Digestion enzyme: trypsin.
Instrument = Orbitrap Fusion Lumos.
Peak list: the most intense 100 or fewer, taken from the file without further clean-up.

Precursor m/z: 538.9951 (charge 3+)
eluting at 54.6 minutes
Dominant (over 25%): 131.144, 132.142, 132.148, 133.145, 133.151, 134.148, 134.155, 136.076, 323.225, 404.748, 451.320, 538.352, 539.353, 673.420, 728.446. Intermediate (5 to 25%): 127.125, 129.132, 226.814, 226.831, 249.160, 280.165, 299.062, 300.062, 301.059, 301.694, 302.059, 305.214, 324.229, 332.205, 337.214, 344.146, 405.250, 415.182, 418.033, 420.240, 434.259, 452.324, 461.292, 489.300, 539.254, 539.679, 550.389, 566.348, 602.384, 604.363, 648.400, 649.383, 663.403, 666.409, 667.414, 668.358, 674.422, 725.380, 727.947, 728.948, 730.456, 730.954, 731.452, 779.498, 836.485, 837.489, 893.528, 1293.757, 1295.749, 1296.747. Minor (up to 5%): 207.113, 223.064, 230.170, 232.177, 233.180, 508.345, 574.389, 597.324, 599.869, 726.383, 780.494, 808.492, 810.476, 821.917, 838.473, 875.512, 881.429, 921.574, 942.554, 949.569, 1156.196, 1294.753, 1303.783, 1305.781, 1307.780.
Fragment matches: 451.320 y1+ +K[TMTpro] | 666.409 y3+ +QS | 779.498 y4+ +L | 942.554 y5+ +Y | 489.300 b2+ +[TMTpro]-PS | 602.384 b3+ +L | 673.420 b4+ +A | 836.485 b5+ +Y | 949.569 b6+ +L | 648.400 y3-H2O+ | 649.383 y3-NH3+ | 574.389 a3+ | 808.492 a5+ | 921.574 a6+ | 136.076 Imm-Y | 305.214 whole tag | 127.125 reporter ion | 129.132 reporter ion | 131.144 reporter ion | 132.142 reporter ion | 132.148 reporter ion | 133.145 reporter ion | 133.151 reporter ion | 134.148 reporter ion | 134.155 reporter ion | 452.324 y1+ M+1 | 667.414 y3+ M+1 | 674.422 b4+ M+1 | 780.494 y4+ M+1 | 837.489 b5+ M+1
Rank 1: [TMTpro]-PSLAYLQSK[TMTpro] [fair]; or [TMTpro]-PSIAYLQSK[TMTpro] [speculative]
The I/L forms fit the peaks equally well.